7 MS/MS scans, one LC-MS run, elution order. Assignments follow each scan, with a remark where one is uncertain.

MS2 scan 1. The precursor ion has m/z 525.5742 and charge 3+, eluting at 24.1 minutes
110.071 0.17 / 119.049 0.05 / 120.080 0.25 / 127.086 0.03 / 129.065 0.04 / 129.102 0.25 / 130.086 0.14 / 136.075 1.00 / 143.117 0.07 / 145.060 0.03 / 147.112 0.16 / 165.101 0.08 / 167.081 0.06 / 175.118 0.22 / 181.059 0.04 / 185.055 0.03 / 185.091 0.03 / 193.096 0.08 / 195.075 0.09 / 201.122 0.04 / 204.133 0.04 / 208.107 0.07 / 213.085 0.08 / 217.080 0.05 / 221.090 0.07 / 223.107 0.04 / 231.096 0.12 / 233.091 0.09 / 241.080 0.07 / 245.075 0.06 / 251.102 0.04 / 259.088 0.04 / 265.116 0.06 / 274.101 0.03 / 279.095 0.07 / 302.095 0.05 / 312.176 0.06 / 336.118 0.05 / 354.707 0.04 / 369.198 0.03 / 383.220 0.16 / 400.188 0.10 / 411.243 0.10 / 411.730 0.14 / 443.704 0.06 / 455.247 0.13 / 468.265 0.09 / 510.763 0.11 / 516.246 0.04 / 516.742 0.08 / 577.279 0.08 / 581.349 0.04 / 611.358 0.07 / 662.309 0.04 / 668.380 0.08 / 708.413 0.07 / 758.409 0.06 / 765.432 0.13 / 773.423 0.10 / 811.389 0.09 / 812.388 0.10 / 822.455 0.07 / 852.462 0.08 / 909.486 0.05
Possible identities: {"EEYDESGPSIVH[Carbamidomethyl]R": "moderate"}
Annotation:
136.075: Imm-Y
175.118: y1
110.071: Imm-H
383.220: y6^2+
411.730: y7^2+
455.247: y8^2+
765.432: y6
231.096: a2
510.763: y9-H2O^2+
468.265: y3
577.279: y10^2+
668.380: y5
241.080: b2-H2O
822.455: y7
279.095: YD internal
245.075: DE internal
167.081: PS-H2O internal
909.486: y8
217.080: ES internal
581.349: y4
251.102: YD-CO internal
259.088: b2
201.122: SI internal
185.091: PS internal
274.101: ESG internal
369.198: y2
145.060: SG internal

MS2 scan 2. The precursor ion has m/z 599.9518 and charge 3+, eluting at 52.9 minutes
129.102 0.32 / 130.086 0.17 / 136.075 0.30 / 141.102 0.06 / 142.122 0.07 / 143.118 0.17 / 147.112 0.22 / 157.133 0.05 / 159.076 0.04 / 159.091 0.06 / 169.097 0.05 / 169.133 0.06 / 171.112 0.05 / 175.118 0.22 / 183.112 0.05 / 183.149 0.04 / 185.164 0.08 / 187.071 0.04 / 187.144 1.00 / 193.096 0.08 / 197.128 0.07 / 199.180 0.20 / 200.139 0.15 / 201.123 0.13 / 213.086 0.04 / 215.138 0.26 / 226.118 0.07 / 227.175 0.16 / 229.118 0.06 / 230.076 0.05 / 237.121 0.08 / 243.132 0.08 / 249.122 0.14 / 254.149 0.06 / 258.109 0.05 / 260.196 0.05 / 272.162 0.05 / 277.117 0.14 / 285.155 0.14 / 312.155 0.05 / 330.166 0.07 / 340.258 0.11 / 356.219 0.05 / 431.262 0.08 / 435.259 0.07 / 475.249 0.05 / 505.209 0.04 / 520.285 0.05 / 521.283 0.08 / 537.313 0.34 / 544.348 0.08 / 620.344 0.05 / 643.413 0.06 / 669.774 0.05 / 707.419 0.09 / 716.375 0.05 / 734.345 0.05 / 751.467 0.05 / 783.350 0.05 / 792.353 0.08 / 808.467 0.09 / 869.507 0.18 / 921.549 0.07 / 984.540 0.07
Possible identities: {"TITLDVEPSDTIDNVK + a calcium ion in place of two protons (+37.947 Da) (site open)": "low"}
Annotation:
187.144: a2
129.102: y1-H2O
215.138: b2
147.112: y1
130.086: y1-NH3
792.353: y14^2+
197.128: b2-H2O
330.166: TLD internal
475.249: y4
783.350: y14-H2O^2+
312.155: TLD-H2O internal
505.209: y9-NH3^2+

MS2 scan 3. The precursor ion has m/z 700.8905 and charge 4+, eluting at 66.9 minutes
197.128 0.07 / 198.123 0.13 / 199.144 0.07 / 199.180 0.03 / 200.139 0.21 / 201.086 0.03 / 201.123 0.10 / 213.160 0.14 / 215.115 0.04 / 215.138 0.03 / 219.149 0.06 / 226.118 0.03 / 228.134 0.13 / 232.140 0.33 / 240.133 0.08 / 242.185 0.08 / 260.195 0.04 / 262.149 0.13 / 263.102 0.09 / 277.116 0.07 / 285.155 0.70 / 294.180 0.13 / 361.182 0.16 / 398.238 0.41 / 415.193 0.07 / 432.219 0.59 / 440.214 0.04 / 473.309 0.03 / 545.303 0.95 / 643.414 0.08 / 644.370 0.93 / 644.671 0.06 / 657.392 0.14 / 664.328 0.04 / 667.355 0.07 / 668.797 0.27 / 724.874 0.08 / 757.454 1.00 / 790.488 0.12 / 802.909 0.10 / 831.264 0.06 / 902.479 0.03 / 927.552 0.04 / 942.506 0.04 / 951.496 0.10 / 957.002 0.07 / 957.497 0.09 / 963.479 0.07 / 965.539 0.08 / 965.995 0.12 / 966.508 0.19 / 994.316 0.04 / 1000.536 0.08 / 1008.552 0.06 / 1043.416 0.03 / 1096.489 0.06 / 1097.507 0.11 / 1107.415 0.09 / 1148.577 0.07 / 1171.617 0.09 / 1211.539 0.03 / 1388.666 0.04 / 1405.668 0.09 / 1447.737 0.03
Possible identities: {"[Carbamidomethyl]-INIKPQVDKFVFESGNGIIVLAEGR": "low"}
Annotation:
757.454: y7
545.303: y5
644.370: y6
285.155: b2
432.219: y4
398.238: b3
232.140: y2
200.139: NI-CO internal
361.182: y3
213.160: IV internal
228.134: NI internal
198.123: PQ-CO internal
965.995: b17^2+
957.497: b17-H2O^2+ isotope
242.185: IK internal
965.539: b8
415.193: y4-NH3
277.116: FE internal
957.002: b17-H2O^2+
215.115: y2-NH3
927.552: y9
440.214: PQVD internal
201.086: AE internal
226.118: PQ internal

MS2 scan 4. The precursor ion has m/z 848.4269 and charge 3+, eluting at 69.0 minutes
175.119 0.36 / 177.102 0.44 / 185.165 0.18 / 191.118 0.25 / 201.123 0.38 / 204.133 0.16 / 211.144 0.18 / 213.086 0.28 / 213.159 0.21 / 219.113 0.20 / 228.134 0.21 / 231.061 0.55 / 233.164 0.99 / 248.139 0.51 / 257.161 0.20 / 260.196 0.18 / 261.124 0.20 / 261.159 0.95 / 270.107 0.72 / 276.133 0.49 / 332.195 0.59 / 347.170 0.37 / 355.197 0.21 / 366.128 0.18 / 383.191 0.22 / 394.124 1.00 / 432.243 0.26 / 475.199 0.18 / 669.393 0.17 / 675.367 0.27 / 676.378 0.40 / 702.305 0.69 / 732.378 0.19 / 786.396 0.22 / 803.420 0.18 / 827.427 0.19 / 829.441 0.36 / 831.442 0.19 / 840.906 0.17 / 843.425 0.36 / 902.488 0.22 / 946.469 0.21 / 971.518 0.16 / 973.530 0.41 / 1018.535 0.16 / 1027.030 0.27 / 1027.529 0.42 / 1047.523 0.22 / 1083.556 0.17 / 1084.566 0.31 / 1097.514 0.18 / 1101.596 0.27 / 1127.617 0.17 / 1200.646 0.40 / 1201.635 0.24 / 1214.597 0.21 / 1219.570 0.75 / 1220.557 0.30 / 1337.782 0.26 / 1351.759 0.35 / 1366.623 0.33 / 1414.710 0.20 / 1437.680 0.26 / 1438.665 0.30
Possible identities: unknown

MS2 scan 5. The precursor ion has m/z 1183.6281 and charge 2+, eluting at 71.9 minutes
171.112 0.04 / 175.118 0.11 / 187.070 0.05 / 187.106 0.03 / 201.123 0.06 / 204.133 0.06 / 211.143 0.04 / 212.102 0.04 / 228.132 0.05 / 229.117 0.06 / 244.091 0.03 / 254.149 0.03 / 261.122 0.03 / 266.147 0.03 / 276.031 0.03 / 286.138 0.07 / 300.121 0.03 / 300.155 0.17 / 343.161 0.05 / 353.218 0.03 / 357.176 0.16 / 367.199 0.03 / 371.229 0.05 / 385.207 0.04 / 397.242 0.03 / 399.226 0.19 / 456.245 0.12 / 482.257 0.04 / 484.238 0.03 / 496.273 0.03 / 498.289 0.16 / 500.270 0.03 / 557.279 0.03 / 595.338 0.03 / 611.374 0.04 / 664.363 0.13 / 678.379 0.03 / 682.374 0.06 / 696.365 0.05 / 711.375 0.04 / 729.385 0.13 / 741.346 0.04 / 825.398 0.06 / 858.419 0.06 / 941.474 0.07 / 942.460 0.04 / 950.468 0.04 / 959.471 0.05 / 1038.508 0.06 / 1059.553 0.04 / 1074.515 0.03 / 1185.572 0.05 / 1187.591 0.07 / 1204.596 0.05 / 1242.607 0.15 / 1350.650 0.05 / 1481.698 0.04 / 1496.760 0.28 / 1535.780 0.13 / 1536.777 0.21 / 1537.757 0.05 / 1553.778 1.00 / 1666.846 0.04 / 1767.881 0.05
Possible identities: not identified

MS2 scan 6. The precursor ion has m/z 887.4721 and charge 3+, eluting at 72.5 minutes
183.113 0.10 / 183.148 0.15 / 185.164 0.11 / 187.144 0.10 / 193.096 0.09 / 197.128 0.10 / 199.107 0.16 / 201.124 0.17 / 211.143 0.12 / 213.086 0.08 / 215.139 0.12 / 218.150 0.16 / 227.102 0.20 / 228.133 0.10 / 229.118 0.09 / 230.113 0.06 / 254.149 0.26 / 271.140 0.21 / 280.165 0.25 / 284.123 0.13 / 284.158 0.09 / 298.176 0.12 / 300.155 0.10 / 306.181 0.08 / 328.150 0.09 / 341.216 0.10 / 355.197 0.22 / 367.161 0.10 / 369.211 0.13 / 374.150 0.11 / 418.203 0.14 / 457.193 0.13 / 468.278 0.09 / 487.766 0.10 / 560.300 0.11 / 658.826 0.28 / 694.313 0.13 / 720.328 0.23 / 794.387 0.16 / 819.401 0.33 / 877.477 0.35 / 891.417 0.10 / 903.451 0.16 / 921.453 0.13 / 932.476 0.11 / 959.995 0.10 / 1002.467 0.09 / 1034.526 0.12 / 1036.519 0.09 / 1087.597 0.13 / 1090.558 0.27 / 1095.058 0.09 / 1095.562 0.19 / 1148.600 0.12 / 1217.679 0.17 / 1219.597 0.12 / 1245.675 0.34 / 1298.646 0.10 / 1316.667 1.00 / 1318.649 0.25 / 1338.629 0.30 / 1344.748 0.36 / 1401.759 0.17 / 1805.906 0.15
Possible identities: no peptide assigned

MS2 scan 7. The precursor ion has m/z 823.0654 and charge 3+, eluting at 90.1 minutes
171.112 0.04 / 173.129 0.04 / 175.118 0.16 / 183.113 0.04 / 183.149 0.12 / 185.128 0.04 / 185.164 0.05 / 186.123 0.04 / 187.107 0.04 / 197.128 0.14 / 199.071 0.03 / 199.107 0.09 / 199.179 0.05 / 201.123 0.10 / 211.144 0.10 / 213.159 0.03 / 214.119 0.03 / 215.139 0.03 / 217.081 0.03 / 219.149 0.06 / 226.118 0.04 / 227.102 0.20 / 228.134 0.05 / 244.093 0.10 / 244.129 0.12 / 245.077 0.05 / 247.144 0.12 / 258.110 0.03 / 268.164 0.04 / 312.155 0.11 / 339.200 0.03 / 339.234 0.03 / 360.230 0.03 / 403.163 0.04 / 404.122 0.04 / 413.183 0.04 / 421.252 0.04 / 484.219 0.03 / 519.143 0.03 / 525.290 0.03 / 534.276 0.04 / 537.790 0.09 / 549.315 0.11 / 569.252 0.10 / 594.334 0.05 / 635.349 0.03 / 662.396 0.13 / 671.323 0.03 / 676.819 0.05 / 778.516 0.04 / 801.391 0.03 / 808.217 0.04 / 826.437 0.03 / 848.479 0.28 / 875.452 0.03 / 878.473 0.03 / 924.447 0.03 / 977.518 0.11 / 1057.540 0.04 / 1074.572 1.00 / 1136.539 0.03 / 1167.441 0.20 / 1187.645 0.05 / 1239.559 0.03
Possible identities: none found

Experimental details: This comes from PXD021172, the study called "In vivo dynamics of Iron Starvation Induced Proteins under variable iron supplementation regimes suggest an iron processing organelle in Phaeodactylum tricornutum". The origin of the sample is Phaeodactylum tricornutum. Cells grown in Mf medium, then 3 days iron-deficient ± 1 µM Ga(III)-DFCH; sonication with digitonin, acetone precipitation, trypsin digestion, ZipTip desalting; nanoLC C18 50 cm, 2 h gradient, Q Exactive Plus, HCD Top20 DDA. The sample: material: cells. Proteins were cut into peptides with trypsin. Mass spectrometer: Q Exactive Plus.